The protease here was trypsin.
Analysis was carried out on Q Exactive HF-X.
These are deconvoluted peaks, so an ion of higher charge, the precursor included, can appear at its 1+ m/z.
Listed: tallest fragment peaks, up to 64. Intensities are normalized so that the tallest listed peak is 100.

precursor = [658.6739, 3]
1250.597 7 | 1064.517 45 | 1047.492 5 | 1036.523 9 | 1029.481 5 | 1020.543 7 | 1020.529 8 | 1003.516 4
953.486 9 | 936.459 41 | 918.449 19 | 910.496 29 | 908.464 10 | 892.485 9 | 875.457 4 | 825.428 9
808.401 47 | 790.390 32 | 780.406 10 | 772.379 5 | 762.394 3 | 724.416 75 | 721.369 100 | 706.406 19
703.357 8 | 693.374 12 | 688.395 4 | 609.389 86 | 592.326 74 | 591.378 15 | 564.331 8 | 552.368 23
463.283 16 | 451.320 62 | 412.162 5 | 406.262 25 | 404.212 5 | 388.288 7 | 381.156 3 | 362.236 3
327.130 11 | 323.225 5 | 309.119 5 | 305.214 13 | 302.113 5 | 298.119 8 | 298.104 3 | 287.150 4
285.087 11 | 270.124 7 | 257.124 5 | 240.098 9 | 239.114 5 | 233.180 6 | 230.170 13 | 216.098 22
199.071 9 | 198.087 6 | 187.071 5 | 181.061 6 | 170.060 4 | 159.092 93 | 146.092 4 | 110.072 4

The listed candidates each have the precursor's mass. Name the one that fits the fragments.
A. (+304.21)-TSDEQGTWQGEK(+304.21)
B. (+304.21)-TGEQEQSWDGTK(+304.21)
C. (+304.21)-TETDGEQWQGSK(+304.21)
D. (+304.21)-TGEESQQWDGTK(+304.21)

D = (+304.21)-TGEESQQWDGTK(+304.21). The matched b and y ions number 2 for A, 10 for B, 3 for C and 13 for D.

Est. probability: 99%
Matched peaks:
ion	m/z
imm(W)	159.09
int(GE)	187.07
int(SQ-18)	198.09
int(SQ)	216.10
int(QQ)	257.12
int(WD)	302.11
cleaved tag	305.21
b1	406.26
y1	451.32
b2	463.28
y2	552.37
a3	564.33
y3-18	591.38
b3	592.33
y3	609.39
a4	693.37
b4-18	703.36
y4-18	706.41
b4	721.37
y4	724.42
a5	780.41
b5-18	790.39
b5	808.40
y5-18	892.49
a6	908.46
y5	910.50
b6-18	918.45
b6	936.46
y6-18	1020.54
a7	1036.52
b7-17	1047.49
b7	1064.52
b8	1250.60